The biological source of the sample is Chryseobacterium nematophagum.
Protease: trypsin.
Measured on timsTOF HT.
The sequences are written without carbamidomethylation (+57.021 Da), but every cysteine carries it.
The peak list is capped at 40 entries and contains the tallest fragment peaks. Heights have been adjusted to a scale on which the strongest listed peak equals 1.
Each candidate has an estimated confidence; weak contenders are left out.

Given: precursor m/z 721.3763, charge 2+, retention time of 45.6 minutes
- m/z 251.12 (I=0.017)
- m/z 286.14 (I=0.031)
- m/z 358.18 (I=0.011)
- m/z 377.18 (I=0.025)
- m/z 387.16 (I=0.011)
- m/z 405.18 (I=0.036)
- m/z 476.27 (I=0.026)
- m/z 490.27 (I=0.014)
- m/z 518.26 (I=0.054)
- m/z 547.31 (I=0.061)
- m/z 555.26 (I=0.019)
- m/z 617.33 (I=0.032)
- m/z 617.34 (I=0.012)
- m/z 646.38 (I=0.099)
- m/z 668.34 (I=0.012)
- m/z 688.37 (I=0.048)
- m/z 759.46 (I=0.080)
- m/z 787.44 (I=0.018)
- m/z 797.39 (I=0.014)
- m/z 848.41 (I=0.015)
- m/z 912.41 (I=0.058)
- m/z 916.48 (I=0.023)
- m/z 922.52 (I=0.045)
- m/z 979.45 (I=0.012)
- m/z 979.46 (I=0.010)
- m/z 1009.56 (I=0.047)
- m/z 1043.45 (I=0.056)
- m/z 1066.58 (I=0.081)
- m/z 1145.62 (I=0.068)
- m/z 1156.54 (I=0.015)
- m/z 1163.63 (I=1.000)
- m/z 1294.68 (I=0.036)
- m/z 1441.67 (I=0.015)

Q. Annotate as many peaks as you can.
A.
| m/z | ion |
|---|---|
| 251.12 | a2 |
| 405.18 | internal PGSY |
| 476.27 | y4 |
| 518.26 | internal PGSYI |
| 547.31 | y5 |
| 617.33 | internal PGSYIV |
| 646.38 | y6 |
| 759.46 | y7 |
| 922.52 | y8 |
| 1009.56 | y9 |
| 1066.58 | y10 |
| 1145.62 | y11-H2O |
| 1163.63 | y11 |
| 1294.68 | y12 |

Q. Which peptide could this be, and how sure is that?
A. FMPGSYIVAVETK - very high

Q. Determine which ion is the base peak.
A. Peak at m/z 1163.63, assigned y11: the last 11 residues (PGSYIVAVETK), charge 1+.